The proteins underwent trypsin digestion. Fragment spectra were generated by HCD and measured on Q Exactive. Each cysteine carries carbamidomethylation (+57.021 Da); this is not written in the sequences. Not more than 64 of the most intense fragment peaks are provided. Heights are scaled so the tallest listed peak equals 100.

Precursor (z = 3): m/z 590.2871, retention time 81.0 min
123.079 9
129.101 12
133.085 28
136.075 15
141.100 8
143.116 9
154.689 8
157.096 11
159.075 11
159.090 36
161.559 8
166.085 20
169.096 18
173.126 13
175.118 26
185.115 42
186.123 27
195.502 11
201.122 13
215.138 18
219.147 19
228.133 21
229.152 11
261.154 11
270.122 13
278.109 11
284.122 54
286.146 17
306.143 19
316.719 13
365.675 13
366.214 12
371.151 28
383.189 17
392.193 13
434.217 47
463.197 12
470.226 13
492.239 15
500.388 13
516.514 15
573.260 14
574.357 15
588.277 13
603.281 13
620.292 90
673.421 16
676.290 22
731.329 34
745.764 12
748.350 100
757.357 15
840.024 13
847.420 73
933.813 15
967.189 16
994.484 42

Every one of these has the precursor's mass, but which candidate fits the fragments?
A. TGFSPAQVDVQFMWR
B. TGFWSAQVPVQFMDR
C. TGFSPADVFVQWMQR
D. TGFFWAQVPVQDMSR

Option: C; peptide: TGFSPADVFVQWMQR. In terms of matched b and y ions, the counts are 4 for A, 3 for B, 9 for C and 3 for D.

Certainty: very strong, 99%
Peak labels: 141.10 internal-PA-CO | 159.08 b2 | 159.09 imm(W) | 169.10 internal-PA | 175.12 y1 | 228.13 internal-VQ | 284.12 internal-PAD | 286.15 y2-NH3 | 306.14 b3 | 371.15 internal-SPAD | 383.19 internal-PADV | 434.22 y3 | 620.29 y4 | 676.29 b7 | 731.33 y5-NH3 | 748.35 y5 | 847.42 y6 | 994.48 y7